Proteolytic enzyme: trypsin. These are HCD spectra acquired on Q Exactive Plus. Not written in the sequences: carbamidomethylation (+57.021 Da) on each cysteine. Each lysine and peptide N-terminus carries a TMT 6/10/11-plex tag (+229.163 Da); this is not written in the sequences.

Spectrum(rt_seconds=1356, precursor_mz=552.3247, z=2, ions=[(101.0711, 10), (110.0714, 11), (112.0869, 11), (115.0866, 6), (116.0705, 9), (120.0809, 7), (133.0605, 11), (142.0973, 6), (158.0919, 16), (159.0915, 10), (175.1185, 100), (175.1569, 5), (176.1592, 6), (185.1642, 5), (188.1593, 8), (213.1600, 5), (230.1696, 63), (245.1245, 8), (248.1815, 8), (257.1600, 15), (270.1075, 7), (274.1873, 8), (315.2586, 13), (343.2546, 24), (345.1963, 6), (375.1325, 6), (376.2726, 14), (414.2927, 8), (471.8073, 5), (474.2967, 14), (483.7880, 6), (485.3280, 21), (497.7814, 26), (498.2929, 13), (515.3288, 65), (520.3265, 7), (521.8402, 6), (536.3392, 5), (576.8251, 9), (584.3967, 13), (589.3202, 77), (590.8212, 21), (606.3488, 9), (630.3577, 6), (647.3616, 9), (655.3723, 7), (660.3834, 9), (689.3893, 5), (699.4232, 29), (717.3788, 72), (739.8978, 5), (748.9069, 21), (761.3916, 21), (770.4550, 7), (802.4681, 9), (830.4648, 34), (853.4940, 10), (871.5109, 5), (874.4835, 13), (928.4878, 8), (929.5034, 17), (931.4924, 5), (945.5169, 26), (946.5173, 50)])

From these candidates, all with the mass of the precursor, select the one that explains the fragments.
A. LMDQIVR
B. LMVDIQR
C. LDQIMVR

Option: A; peptide: LMDQIVR.

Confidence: secure
Matched peaks:
mz,ion
101.0711,imm. Q
112.0869,imm. R-NH3
158.0919,y1-NH3
175.1185,y1
185.1642,int. IV-CO
213.1600,int. IV
230.1696,cleaved tag
257.1600,y2-NH3
274.1873,y2
315.2586,a1
343.2546,b1
375.1325,int. MDQ
474.2967,b2
515.3288,y4
589.3202,b3
630.3577,y5
689.3893,a4
717.3788,b4
761.3916,y6
802.4681,a5
830.4648,b5